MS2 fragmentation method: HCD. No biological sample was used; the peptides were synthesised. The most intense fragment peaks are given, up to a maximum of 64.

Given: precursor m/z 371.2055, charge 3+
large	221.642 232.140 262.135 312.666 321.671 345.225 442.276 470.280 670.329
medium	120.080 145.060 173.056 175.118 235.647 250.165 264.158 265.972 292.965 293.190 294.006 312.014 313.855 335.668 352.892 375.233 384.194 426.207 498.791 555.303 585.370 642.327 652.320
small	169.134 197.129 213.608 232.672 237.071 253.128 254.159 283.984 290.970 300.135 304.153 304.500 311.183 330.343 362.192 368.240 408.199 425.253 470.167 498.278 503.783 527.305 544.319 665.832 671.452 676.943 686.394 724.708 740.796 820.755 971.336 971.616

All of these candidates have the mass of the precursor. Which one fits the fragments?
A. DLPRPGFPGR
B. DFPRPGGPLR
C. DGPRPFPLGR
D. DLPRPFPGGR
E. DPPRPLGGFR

DGPRPFPLGR, choice C. Matching the b and y ions to the spectrum gives 3 for A, 7 for B, 15 for C, 3 for D and 2 for E.

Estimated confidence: 99%
Peaks accounted for: immonium F at 120.08; a2 at 145.06; b2 at 173.06; y1 at 175.12; b4++ at 213.61; y4++ at 221.64; y2 at 232.14; b5-H2O++ at 253.13; int(PR) at 254.16; b5++ at 262.14; int(GPR) at 311.18; y8+++ at 313.86; b6++ at 335.67; y3 at 345.23; b7++ at 384.19; b4-H2O at 408.20; y4-NH3 at 425.25; b4 at 426.21; y4 at 442.28; y8++ at 470.28; int(PRPF) at 498.28; y9++ at 498.79; b6-H2O at 652.32; b6 at 670.33; y6 at 686.39